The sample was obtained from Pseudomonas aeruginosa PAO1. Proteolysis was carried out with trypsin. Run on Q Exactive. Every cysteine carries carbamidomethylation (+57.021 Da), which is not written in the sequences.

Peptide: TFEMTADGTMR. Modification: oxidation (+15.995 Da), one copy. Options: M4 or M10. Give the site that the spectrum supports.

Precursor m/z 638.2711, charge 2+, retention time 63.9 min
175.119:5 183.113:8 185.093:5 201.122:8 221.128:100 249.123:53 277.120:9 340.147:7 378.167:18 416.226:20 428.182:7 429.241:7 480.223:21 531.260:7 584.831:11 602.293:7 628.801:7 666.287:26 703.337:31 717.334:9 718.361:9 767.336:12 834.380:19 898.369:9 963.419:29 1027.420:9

The signal assigned to y4+ at 480.223, y6+ at 666.287 and y7+ at 767.336 is compatible with M10 and not with M4. The modification is assigned to M10: TFEMTADGTM(ox)R.

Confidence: 99%
Identified fragments: 175.119 y1+, 221.128 a2+, 249.123 b2+, 277.120 internal-FE, 378.167 b3+, 416.226 y4-CH4SO+, 480.223 y4+, 602.293 y6-CH4SO+, 666.287 y6+, 703.337 y7-CH4SO+, 767.336 y7+, 834.380 y8-CH4SO+, 898.369 y8+, 963.419 y9-CH4SO+, 1027.420 y9+